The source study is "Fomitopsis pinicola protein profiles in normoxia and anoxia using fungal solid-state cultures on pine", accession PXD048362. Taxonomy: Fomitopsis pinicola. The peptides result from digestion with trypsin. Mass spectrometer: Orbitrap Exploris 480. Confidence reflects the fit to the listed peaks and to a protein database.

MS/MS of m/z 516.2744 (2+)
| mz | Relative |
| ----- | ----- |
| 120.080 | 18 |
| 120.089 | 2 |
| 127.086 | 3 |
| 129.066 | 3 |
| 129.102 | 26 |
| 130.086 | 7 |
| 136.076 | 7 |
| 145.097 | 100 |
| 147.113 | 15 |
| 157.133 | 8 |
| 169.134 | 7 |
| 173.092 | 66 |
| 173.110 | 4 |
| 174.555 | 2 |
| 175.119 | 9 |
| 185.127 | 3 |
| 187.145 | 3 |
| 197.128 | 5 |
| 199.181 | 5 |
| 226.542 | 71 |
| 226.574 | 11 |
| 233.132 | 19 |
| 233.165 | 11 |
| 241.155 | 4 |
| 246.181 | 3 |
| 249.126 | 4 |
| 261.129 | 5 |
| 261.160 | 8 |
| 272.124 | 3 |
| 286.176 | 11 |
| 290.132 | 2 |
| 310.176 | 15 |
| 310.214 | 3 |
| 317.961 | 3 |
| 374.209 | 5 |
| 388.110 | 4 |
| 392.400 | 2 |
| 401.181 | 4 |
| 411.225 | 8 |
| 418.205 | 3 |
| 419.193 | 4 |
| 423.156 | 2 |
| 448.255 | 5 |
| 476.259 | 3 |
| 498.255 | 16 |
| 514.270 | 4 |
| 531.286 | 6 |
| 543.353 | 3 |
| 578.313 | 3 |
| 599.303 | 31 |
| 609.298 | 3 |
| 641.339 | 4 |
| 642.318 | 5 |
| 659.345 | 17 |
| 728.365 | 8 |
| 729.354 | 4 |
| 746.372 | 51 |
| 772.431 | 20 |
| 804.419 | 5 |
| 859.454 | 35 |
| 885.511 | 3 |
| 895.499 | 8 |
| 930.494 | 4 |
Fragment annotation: [(147.113, "y1"), (310.176, "y2"), (411.225, "y3"), (498.255, "y4"), (599.303, "y5"), (746.372, "y6"), (859.454, "y7"), (930.494, "y8"), (173.092, "b2"), (286.176, "b3"), (129.102, "y1-H2O"), (130.086, "y1-NH3"), (728.365, "y6-H2O"), (145.097, "a2"), (157.133, "int AL-CO"), (185.127, "int AL"), (233.165, "int LF-CO"), (261.160, "int LF"), (120.080, "immonium F"), (136.076, "immonium Y")]
Possible peptides:
#1 TALFTSTYK, 99%
Molecular formula: C48H74N10O15
Calculated monoisotopic mass: 1030.5335 Da
Error: +0.7 ppm
Share of listed intensity explained: 61%
Cleavages seen: 8 of 8
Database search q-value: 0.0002
Further peaks fit a co-eluting peptide: M(+15.99)LLQLNER, charge 2, m/z 516.78; its peaks: y1 175.119, b2 261.129, b3 374.209, y3 418.205, y4 531.286, y5 659.345, y6 772.431, y7 885.511